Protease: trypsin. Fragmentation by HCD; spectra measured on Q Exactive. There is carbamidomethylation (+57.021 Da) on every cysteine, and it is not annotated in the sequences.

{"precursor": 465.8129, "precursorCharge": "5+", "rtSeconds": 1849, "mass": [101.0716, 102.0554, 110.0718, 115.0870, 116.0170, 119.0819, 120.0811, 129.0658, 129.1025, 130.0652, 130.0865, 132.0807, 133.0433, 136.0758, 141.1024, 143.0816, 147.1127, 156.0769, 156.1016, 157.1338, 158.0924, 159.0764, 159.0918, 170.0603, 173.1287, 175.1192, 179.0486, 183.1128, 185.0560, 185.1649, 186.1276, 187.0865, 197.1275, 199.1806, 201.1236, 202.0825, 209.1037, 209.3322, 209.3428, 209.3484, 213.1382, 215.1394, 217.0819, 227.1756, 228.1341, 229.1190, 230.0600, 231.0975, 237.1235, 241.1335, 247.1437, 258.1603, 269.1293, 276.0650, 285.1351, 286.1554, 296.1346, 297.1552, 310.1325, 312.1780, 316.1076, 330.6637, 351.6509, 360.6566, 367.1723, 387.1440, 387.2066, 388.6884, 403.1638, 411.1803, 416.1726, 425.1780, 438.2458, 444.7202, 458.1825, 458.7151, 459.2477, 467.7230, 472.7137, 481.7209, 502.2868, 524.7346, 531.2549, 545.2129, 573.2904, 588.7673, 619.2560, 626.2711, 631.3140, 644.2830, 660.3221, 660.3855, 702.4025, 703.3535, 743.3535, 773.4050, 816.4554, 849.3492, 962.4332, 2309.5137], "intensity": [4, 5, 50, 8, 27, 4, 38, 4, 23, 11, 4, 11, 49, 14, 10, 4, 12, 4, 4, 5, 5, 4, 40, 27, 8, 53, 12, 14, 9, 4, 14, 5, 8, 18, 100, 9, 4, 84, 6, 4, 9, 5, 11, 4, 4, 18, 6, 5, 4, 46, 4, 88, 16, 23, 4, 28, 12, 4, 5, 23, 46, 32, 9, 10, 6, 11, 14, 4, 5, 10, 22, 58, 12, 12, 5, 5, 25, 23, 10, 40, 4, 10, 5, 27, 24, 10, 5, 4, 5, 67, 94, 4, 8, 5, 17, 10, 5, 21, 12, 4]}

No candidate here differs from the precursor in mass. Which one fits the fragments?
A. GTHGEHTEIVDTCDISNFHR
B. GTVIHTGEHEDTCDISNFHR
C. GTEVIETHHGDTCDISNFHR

Result: A, GTHGEHTEIVDTCDISNFHR. Matched b and y ions: 21 for A, 13 for B and 13 for C.

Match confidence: 99%
Annotation: y1 (175.1192), y2 (312.1780), y3 (459.2477), y4 (573.2904), y5 (660.3221), y5^2 (330.6637), y6 (773.4050), y6^2 (387.2066), y7^2 (444.7202), y8^2 (524.7346), b2 (159.0764), b3 (296.1346), b6 (619.2560), b6^2 (310.1325), b7^2 (360.6566), b8 (849.3492), b8^2 (425.1780), b9 (962.4332), b9^2 (481.7209), b10^2 (531.2549), b11^2 (588.7673), y1-17 (158.0924), b7-18^2 (351.6509), b8-18^2 (416.1726), b9-18^2 (472.7137), imm. E (102.0554), imm. H (110.0718), imm. F (120.0811), imm. C(cam) (133.0433)